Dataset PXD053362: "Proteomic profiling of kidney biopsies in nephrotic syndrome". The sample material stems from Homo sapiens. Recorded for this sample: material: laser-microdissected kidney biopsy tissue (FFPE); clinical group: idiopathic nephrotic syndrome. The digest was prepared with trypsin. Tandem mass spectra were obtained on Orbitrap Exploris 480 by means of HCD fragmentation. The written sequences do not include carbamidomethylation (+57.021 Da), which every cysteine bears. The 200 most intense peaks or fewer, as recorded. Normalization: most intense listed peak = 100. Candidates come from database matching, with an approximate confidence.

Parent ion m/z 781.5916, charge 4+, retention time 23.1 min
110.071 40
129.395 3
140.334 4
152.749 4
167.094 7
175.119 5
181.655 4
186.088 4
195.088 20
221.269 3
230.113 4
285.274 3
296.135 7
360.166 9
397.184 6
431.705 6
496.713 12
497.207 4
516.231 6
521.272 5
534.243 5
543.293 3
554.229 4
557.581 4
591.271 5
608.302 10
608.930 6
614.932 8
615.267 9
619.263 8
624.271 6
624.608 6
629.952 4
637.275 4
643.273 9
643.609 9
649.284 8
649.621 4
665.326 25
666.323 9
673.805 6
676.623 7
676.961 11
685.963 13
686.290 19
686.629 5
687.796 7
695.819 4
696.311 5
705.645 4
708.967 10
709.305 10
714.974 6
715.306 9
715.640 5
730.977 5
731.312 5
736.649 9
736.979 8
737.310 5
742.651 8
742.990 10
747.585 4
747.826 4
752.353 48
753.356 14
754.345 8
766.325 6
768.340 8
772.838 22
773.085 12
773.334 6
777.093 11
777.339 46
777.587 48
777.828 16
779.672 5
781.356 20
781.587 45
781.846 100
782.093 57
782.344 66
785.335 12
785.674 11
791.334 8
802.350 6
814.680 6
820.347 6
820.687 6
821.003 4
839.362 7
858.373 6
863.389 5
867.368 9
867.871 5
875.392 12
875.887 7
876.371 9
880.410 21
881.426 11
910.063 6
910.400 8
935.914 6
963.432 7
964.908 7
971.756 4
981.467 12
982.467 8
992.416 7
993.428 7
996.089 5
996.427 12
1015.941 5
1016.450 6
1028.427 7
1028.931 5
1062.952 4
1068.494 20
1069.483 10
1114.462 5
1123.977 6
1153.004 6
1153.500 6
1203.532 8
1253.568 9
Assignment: HGTTHGQTGDTSGHSQSGHGQSTQSGSSTTGR
Reliability: 99%
Alternative assignments: -
Modifications: none
Calculated mass: 3122.3382 Da
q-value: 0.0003
Organism: Homo sapiens
Observed mass: 3122.337 Da
Fragment matches: y8 (752.35), prec-NH3++++ iso1 (777.59), prec-NH3++++ (777.34), prec++++ (781.59), Imm-H (110.07), y7 (665.33), y9 (880.41), y11 (1068.49), b2 (195.09), y8 iso1 (753.36), b21+++ (685.96), y31+++ iso1 (996.43), b10++ (496.71), y18++ (875.39), y10 (981.47), prec-H2O++++ (777.09), y6 (608.30), b7++ (360.17), b22+++ iso1 (715.31), b18++ (867.37), y7 iso1 (666.32), y13 (1253.57), b20+++ (643.27), b20+++ iso1 (643.61), y10 iso1 (982.47), b24+++ (791.33), b13++ (619.26), b26+++ (839.36), b3 (296.14), b10 (992.42), a2 (167.09), y18++ iso1 (875.89), b21++ (1028.43), b14++ (687.80), y10-H2O (963.43), b18-H2O++ (858.37), b19+++ iso1 (624.61), b25+++ iso1 (820.69), b19++ (935.91), b22+++ (714.97), b4 (397.18), y25+++ (802.35), b19+++ (624.27), y9-H2O++ (431.71), b25+++ (820.35), b5-H2O (516.23), y23++ (1123.98), y21++ iso1 (1016.45), b18++ iso1 (867.87), y1 (175.12), y5 (521.27), b22+++ iso2 (715.64), y31+++ (996.09), b6 (591.27), b21++ iso1 (1028.93), y9-NH3 (863.39), b5 (534.24), y21++ (1015.94), b22-H2O++ (1062.95), y14++ (695.82), internal-GQ (186.09), internal-QT (230.11)